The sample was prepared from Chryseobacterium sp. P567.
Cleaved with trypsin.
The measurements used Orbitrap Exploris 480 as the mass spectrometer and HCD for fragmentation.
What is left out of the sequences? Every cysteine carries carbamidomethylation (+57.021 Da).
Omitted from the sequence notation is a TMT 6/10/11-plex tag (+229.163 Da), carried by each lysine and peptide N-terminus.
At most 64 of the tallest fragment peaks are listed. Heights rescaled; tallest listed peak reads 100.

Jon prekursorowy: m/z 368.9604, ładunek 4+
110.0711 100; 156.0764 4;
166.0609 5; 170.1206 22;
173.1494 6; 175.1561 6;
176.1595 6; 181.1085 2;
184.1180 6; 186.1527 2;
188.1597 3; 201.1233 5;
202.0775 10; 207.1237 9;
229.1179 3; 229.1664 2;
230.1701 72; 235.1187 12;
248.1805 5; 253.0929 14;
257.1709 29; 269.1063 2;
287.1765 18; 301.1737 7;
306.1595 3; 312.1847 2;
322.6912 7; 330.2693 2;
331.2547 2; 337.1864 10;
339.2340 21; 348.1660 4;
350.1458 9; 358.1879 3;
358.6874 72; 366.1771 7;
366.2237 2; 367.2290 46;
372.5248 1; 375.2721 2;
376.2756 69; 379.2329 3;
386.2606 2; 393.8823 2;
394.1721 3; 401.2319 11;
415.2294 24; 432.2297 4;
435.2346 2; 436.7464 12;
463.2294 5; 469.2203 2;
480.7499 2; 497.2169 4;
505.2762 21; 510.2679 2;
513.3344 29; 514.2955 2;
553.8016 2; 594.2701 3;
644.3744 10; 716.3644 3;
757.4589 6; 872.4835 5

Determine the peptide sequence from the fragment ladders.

The 4+ precursor ion, m/z 368.9604, has neutral mass 1471.812 Da.

The y series is read from the C-terminus and starts from water plus a proton (19.018):
y1 376.2756: +357.2578 = K(+229.16)
y2 513.3344: +137.0588 = H
y3 644.3744: +131.0400 = M
y4 757.4589: +113.0845 = L/I
y5 872.4835: +115.0246 = D
How far from the last y ion to MH+? 600.34 = a gap of unknown composition

b ions, from the N-terminus, starting at a proton (1.007):
b1 367.2290: +366.2217 = H with the terminal +229.16
b? 716.3644: +349.1354 = perhaps W + Y (order unknown)

Given the precursor mass, the b ion at 367.2290 and the y ion at 872.4835 break bonds that are 234.11 apart: perhaps A + Y, or F + S, or H + P (order unknown)

The steps fix H<gap 234.11>DLMHK, where a mass stands for residues that they leave open. Mass does not tell L from I, so L stands for either.

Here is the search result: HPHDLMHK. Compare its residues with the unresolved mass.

234.11: PH, 234.112 by calculation
Peptide mass: 1471.812 Da (calculated).

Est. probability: 99%
Marked peaks: y1+ at 376.2756, y2+ at 513.3344, y2++ at 257.1709, y3+ at 644.3744, y3++ at 322.6912, y4+ at 757.4589, y4++ at 379.2329, y5+ at 872.4835, y5++ at 436.7464, y6++ at 505.2762, y6+++ at 337.1864, y7++ at 553.8016, b1+ at 367.2290, b1++ at 184.1180, b3++ at 301.1737, b4+ at 716.3644, b4++ at 358.6874, b5++ at 415.2294, b6++ at 480.7499, a1+ at 339.2340, internal DL-CO at 201.1233, internal PH-CO at 207.1237, internal DL at 229.1179, internal PH at 235.1187, internal HD at 253.0929, internal MH at 269.1063, internal PHD at 350.1458, internal HDL at 366.1771, internal PHDL at 463.2294, internal HDLM at 497.2169, internal PHDLM at 594.2701, imm(H) at 110.0711, whole tag at 230.1701